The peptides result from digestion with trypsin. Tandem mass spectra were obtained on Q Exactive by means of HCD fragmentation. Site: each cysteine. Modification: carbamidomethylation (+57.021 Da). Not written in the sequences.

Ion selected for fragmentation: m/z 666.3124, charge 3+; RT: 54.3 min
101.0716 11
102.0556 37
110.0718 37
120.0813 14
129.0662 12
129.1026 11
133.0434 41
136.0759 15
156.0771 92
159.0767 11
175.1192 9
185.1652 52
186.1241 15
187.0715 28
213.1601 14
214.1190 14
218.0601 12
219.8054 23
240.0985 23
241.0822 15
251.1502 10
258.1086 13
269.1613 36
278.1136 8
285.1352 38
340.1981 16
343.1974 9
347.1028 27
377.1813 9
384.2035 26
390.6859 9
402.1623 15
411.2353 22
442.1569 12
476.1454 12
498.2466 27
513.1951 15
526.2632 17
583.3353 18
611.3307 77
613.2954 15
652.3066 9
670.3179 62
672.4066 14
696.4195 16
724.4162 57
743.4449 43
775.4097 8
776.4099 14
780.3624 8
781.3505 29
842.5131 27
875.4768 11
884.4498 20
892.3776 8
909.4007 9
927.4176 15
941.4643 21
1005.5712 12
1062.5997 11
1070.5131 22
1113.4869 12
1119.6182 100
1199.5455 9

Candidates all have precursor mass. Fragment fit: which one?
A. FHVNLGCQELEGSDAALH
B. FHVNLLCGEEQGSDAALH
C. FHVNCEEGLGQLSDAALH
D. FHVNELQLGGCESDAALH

Answer: B

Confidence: 99%
What each peak is: 101.0716 immonium Q, 102.0556 immonium E, 110.0718 immonium H, 120.0813 immonium F, 133.0434 immonium C(cam), 156.0771 y1, 159.0767 int. GE-CO, 186.1241 int. VN-CO, 187.0715 int. GE, 214.1190 int. VN, 218.0601 int. CG, 240.0985 int. EQ-H2O, 251.1502 y2-H2O, 258.1086 int. EQ, 269.1613 y2, 285.1352 b2, 340.1981 y3, 347.1028 int. CGE, 384.2035 b3, 390.6859 y8-H2O^2, 402.1623 int. EQGS, 411.2353 y4, 476.1454 int. CGEE, 498.2466 b4, 526.2632 y5, 583.3353 a5, 611.3307 b5, 613.2954 y6, 652.3066 y7-H2O, 670.3179 y7, 696.4195 a6, 724.4162 b6, 780.3624 y8-H2O, 781.3505 y8-NH3, 884.4498 b7, 909.4007 y9-H2O, 927.4176 y9, 941.4643 b8, 1070.5131 b9, 1113.4869 y11, 1199.5455 b10